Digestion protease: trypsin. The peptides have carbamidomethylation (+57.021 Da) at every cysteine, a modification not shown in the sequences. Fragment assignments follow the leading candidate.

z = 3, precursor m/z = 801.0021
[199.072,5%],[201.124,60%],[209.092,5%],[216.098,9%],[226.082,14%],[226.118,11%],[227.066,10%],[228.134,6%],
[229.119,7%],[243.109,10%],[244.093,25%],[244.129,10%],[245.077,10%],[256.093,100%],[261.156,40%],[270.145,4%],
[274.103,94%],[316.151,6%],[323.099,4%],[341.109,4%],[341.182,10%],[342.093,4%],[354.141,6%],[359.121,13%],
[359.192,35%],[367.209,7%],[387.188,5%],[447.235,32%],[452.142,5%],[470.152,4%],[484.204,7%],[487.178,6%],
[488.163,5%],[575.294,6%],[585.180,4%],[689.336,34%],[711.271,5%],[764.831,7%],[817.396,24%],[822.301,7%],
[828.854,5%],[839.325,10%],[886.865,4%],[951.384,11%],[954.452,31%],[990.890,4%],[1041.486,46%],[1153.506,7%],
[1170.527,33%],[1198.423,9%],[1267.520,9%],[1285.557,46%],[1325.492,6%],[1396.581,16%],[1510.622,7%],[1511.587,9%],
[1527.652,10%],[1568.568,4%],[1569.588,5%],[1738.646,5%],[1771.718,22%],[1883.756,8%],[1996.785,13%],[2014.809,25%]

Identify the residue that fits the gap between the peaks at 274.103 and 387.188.
Observed 113.085, residue mass 113.084, matched to leucine or isoleucine (L/I).

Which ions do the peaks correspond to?
256.093 (b3-H2O+); 274.103 (b3+); 201.124 (int. DI-CO); 1041.486 (y8+); 1285.557 (y10+); 261.156 (y2+); 359.192 (a4+); 689.336 (y5+); 1170.527 (y9+); 447.235 (y3+); 954.452 (y7+); 2014.809 (y16+); 244.093 (int. NE); 817.396 (y6+); 1771.718 (y14+); 1396.581 (y11-NH3+); 226.082 (int. NE-H2O); 359.121 (int. NED); 1996.785 (y16-H2O+); 244.129 (y2-NH3+); 1527.652 (y12+); 243.109 (int. NQ); 227.066 (int. ED-H2O); 245.077 (int. ED); 216.098 (int. NE-CO); 1883.756 (y15-NH3+); 1510.622 (y12-NH3+); 229.119 (int. DI); 1153.506 (y9-NH3+); 484.204 (b5-NH3+); 228.134 (int. IN); 316.151 (int. SDI); 575.294 (y4+); 354.141 (int. ESH); 487.178 (int. DENQ); 488.163 (int. NEDE); 828.854 (y13++); 387.188 (b4+); 341.109 (int. NED-H2O)

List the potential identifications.
ASDINEDENQDESHQNQWNK
Confidence in the match: 0.99

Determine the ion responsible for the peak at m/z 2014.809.
At m/z 2014.809 the ion is y16+, which denotes the last 16 residues (NEDENQDESHQNQWNK), charge 1+.

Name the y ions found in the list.
y2, y3, y4, y5, y6, y7, y8, y9, y10, y12, y13, y14 and y16.

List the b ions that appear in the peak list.
b3 and b4.

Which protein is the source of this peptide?
Erythrocyte membrane protein, putative (A0A5K4F7L8), residues 1922 to 1941.